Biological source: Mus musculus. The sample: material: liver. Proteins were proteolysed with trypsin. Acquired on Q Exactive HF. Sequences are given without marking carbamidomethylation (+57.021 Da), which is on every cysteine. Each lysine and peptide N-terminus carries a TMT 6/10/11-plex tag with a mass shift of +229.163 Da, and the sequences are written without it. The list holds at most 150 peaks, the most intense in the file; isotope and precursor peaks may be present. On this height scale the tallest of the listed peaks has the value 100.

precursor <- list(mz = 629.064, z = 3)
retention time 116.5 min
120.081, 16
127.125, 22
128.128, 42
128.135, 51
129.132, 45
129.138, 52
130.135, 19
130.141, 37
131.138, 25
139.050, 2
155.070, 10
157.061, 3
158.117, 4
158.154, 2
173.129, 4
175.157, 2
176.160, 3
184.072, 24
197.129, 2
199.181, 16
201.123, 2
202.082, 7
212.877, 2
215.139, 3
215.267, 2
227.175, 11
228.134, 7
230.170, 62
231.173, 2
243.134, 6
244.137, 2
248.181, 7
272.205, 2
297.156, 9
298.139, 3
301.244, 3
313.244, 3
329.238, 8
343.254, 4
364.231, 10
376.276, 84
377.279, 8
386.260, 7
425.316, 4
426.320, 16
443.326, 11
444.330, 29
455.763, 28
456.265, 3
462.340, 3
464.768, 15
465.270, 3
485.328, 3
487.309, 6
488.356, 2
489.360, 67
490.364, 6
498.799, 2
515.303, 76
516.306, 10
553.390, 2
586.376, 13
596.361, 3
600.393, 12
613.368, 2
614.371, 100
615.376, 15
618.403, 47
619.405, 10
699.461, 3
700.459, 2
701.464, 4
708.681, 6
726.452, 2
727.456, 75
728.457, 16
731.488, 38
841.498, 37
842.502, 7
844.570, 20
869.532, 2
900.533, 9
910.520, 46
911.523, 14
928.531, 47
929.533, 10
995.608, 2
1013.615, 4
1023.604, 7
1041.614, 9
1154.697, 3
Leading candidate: VGEVLNSILLELK - confident
Mods: only the fixed ones | Chemical formula: C81[13C]8H155N17[15N]2O24 | Matched intensity: 85% | Bonds covered: 12 of 12 | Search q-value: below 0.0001 | From protein: Angiotensinogen (Agt, P11859) | Protein positions: 412-424 | Organism: Mus musculus | Precursor neutral mass: 1884.170 Da | Order not fixed by the main ion series: none
Assigned peaks:
reporter: 127.125
reporter: 128.128
reporter: 128.135
reporter: 129.132
reporter: 129.138
reporter: 130.135
reporter: 130.141
reporter: 131.138
internal SI-28: 173.129
internal NS-18: 184.072
internal IL-28: 199.181
internal SI: 201.123
internal NS: 202.082
internal LE-28: 215.139
internal IL: 227.175
internal LN: 228.134
whole tag: 230.170
whole tag isotope: 231.173
internal LE: 243.134
internal LE isotope: 244.137
a1: 301.244
b1: 329.238
y1: 376.276
y1 isotope: 377.279
b2: 386.260
a3: 487.309
y2: 489.360
y2 isotope: 490.364
b3: 515.303
b3 isotope: 516.306
a4: 586.376
b4-18: 596.361
y3-18: 600.393
b4: 614.371
b4 isotope: 615.376
y3: 618.403
y3 isotope: 619.405
a5: 699.461
a5 isotope: 700.459
b5: 727.456
b5 isotope: 728.457
y4: 731.488
b6: 841.498
b6 isotope: 842.502
y5: 844.570
a7: 900.533
b7-18: 910.520
b7-18 isotope: 911.523
b7: 928.531
b7 isotope: 929.533
a8: 1013.615
b8-18: 1023.604
b8: 1041.614
b9: 1154.697